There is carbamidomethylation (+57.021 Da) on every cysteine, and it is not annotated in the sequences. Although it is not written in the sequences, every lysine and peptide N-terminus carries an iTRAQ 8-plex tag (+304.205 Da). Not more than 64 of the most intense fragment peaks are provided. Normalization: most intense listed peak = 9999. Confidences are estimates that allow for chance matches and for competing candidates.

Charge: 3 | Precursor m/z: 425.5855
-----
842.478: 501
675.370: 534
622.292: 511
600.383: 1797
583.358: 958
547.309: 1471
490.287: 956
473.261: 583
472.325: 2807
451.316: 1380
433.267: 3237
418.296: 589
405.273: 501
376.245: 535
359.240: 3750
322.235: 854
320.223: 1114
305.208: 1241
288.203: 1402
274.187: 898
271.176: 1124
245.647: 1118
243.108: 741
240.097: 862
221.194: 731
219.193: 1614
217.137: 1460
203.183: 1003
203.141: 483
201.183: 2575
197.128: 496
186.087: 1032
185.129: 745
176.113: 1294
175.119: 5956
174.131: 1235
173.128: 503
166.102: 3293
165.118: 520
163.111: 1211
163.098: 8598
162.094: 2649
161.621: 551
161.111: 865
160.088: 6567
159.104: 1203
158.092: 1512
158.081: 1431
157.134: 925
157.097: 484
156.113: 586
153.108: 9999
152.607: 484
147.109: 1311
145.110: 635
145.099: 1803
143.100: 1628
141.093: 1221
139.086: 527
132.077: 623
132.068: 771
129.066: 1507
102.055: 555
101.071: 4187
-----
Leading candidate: QGGQQLALR, 99%
Chemical formula: C47[13C]7H95N18[15N]O16
Mass error: -4.9 ppm
Share of listed intensity explained: 31%
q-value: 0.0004
Organism: Microcystis aeruginosa
Marked peaks:
-----
842.478: 501 "y8"
675.370: 534 "b4"
622.292: 511 "?"
600.383: 1797 "y5"
583.358: 958 "y5-NH3"
547.309: 1471 "b3"
490.287: 956 "b2"
473.261: 583 "b2-NH3"
472.325: 2807 "y4"
451.316: 1380 "?"
433.267: 3237 "b1"
418.296: 589 "?"
405.273: 501 "a1"
376.245: 535 "?"
359.240: 3750 "y3"
322.235: 854 "?"
320.223: 1114 "?"
305.208: 1241 "?"
288.203: 1402 "y2"
274.187: 898 "?"
271.176: 1124 "y2-NH3"
245.647: 1118 "?"
243.108: 741 "internal GGQ"
240.097: 862 "?"
221.194: 731 "?"
219.193: 1614 "?"
217.137: 1460 "?"
203.183: 1003 "?"
203.141: 483 "?"
201.183: 2575 "?"
197.128: 496 "?"
186.087: 1032 "?"
185.129: 745 "?"
176.113: 1294 "?"
175.119: 5956 "y1"
174.131: 1235 "?"
173.128: 503 "?"
166.102: 3293 "?"
165.118: 520 "?"
163.111: 1211 "?"
163.098: 8598 "?"
162.094: 2649 "?"
161.621: 551 "?"
161.111: 865 "?"
160.088: 6567 "?"
159.104: 1203 "?"
158.092: 1512 "y1-NH3"
158.081: 1431 "?"
157.134: 925 "?"
157.097: 484 "?"
156.113: 586 "?"
153.108: 9999 "?"
152.607: 484 "?"
147.109: 1311 "?"
145.110: 635 "?"
145.099: 1803 "?"
143.100: 1628 "?"
141.093: 1221 "?"
139.086: 527 "?"
132.077: 623 "?"
132.068: 771 "?"
129.066: 1507 "?"
102.055: 555 "?"
101.071: 4187 "immonium Q"
-----

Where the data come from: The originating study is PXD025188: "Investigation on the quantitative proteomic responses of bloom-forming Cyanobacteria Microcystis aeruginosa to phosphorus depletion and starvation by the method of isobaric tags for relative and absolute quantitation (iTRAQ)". The sample material stems from Microcystis aeruginosa. Sample conditions: strain: FACHB-905; material: cells; medium: BG-11 with varied phosphorus; time: 7 days; mixed conditions: phosphorus 5.4 mg/L (2 replicates), 0.054 mg/L (3 replicates), 0 mg/L (3 replicates); fraction: SCX fraction 5. Protease: trypsin. Spectra from Q Exactive HF, fragmentation method HCD.